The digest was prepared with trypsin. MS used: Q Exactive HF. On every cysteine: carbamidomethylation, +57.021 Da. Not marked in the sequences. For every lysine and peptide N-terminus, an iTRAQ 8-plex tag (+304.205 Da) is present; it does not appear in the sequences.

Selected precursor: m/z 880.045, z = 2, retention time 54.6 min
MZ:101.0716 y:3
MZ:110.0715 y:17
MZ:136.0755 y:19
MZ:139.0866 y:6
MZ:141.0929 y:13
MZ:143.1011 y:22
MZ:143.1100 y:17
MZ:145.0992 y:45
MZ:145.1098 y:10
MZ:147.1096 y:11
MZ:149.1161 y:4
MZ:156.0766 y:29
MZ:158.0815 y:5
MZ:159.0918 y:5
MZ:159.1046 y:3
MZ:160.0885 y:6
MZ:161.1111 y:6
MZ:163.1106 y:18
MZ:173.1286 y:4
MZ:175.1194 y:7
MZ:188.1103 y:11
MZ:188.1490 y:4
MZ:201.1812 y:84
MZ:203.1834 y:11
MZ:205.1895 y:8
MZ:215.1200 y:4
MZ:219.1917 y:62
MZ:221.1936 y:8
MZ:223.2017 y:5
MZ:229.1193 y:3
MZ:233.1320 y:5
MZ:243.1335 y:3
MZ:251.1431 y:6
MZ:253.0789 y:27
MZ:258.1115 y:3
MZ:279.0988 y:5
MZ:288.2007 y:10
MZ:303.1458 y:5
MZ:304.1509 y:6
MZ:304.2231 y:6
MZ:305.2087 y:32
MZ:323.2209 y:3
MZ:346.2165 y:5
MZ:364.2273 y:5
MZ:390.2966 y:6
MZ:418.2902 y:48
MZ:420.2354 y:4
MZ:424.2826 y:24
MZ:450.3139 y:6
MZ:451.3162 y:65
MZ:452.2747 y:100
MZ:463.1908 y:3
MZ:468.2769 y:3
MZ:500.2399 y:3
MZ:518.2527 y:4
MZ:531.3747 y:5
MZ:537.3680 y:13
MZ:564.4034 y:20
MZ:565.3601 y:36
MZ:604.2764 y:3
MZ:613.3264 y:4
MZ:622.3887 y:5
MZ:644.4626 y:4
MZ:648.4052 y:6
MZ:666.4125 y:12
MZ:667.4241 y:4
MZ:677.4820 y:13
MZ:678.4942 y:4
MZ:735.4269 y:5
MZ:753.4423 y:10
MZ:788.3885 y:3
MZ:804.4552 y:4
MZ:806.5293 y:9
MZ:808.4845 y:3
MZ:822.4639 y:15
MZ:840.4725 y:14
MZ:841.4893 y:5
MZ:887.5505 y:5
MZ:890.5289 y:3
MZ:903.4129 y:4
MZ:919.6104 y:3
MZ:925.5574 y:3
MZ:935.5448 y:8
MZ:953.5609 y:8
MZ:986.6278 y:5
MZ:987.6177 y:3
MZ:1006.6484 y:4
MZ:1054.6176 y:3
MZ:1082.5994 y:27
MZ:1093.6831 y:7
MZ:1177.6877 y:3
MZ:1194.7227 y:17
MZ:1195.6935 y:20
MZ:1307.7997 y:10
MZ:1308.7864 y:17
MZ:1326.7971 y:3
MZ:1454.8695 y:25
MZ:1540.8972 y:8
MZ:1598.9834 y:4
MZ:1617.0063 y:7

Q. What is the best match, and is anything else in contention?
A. FITSSIELLK
Chance of being right: 0.99
Other possibilities: nothing close

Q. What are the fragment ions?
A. a1 = 424.2826 | y1 = 451.3162 | b1 = 452.2747 | a2 = 537.3680 | y2 = 564.4034 | b2 = 565.3601 | b3-H2O = 648.4052 | b3 = 666.4125 | y3 = 677.4820 | b4-H2O = 735.4269 | b4 = 753.4423 | y4 = 806.5293 | b5-H2O = 822.4639 | b5 = 840.4725 | y5 = 919.6104 | a6 = 925.5574 | b6-H2O = 935.5448 | b6 = 953.5609 | y6 = 1006.6484 | b7 = 1082.5994 | y7 = 1093.6831 | b8-H2O = 1177.6877 | y8 = 1194.7227 | b8 = 1195.6935 | y9 = 1307.7997 | b9 = 1308.7864

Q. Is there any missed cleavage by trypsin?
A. There are none.

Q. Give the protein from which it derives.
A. Chitinase (C7M84_014271, A0A423STZ3), residues 155 to 164 (shared; other genes: 3).

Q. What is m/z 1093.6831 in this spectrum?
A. The peak at m/z 1093.6831 is the ion y7, which here means the last 7 residues (SSIELLK), charge 1+.